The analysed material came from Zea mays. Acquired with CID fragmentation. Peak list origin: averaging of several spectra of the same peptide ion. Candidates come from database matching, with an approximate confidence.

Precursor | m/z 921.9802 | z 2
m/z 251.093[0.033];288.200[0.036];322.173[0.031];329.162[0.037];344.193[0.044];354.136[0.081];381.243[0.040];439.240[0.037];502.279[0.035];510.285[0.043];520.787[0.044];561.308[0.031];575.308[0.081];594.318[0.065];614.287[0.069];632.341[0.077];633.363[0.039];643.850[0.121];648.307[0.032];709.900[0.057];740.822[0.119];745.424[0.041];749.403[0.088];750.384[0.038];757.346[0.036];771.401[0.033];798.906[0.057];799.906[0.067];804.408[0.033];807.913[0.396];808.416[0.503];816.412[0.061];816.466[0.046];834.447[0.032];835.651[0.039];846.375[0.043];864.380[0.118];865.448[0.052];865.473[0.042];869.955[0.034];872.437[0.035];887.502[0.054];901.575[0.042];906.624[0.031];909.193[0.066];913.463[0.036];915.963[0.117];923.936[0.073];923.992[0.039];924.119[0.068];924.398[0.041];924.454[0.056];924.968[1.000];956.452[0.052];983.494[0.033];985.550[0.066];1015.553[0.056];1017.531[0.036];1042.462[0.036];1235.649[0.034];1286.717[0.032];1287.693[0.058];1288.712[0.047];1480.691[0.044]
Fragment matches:
288.200 → y2 +LR
561.308 → y4 +WS
632.341 → y5 +A
745.424 → y6 +L
816.466 → y7 +A
887.502 → y8 +A
1015.553 → y9 +Q
807.913 → y15^2+
872.437 → y16^2+ +E
510.285 → b5
757.346 → b7 +SC(cam)
956.452 → b9 +AQ
750.384 → y14-18^2+
798.906 → y15-18^2+
913.463 → p-17^2+
808.416 → y15^2+ isotope
Sequence: VEPLASC(cam)AQAALAWSLR (firm, 99%)
PTMs: carbamidomethylation on C7; Formula: C81H131N23O24S; Calculated mass: 1841.9458 Da; Explained intensity: 30%; Cleavages seen: 11 of 16; Residues the ladder does not order: P3-A5, S6-C7, W14-S15, L16-R17